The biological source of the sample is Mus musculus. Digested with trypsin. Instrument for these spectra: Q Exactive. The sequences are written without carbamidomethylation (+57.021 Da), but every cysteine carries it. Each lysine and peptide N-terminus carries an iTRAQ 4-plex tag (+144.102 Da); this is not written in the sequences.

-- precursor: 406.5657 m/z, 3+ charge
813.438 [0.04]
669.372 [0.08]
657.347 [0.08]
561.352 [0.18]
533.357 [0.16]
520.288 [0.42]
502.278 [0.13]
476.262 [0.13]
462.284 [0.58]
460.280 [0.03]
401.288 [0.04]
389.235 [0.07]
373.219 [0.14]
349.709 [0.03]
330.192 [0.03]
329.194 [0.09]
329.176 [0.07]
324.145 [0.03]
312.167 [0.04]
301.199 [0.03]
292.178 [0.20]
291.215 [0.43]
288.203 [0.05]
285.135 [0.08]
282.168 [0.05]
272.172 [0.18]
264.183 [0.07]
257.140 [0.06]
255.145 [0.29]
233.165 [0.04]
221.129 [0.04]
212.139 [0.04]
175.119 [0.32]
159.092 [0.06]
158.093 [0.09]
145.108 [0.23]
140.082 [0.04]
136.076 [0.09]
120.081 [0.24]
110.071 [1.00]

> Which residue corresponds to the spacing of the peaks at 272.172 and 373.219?
Delta = 101.047; match: threonine (T) (residue mass 101.048).

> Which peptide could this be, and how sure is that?
FLGVHFTPR, probability 0.90

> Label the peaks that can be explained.
175.119  y1
272.172  y2
373.219  y3
520.288  y4
657.347  y5
329.176  y5++
813.438  y7
292.178  b1
462.284  b3
561.352  b4
349.709  b5++
158.093  y1-NH3
255.145  y2-NH3
502.278  y4-H2O
264.183  a1
533.357  a4
257.140  int HF-CO
285.135  int HF
110.071  immonium H
120.081  immonium F
145.108  tag ion

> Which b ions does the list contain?
b1, b3, b4 and b5.

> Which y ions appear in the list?
y1, y2, y3, y4, y5 and y7.

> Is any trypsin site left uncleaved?
It has none.

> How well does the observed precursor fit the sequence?
Calculated m/z 406.5686 implies an error of -7.0 ppm.